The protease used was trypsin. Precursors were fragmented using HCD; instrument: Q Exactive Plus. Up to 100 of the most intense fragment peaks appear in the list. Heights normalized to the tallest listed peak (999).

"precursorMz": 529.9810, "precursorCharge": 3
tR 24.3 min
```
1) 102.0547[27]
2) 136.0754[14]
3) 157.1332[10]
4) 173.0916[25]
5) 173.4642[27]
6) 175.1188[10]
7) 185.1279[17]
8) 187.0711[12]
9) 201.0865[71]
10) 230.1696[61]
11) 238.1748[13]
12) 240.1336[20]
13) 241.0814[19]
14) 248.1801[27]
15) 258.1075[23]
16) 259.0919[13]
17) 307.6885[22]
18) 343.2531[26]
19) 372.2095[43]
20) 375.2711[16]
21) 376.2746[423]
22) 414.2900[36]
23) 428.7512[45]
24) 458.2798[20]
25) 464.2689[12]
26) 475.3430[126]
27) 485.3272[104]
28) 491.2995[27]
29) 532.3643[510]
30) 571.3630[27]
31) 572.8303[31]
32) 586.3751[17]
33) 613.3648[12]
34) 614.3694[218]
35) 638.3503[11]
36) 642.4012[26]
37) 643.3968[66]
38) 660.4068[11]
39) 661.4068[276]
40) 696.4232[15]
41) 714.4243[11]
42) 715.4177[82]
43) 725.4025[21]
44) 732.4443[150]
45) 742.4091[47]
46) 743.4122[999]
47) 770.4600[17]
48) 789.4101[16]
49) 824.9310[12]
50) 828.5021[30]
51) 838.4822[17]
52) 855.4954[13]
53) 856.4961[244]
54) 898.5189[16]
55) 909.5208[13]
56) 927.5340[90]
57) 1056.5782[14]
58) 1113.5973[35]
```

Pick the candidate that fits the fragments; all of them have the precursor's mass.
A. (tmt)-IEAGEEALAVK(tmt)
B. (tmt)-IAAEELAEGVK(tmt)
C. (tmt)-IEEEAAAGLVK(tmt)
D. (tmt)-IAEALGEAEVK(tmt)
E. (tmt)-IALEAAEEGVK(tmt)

B, (tmt)-IAAEELAEGVK(tmt). Matching b and y ions: 5 for A, 15 for B, 5 for C, 7 for D and 10 for E.

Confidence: 0.99
Labelled peaks: imm. E 102.0547; int LA-CO 157.1332; int AE-CO 173.0916; int LA 185.1279; int EG 187.0711; int AE 201.0865; cleaved tag 230.1696; y(2)^2 238.1748; int EE-H2O 241.0814; int AEG 258.1075; int EE 259.0919; b(1) 343.2531; y(1) 376.2746; b(2) 414.2900; y(2) 475.3430; b(3) 485.3272; y(3) 532.3643; a(4) 586.3751; b(4) 614.3694; y(4)-H2O 643.3968; y(4) 661.4068; y(5)-NH3 715.4177; b(5)-H2O 725.4025; y(5) 732.4443; b(5) 743.4122; y(6)-NH3 828.5021; b(6)-H2O 838.4822; b(6) 856.4961; b(7)-H2O 909.5208; b(7) 927.5340; b(8) 1056.5782; b(9) 1113.5973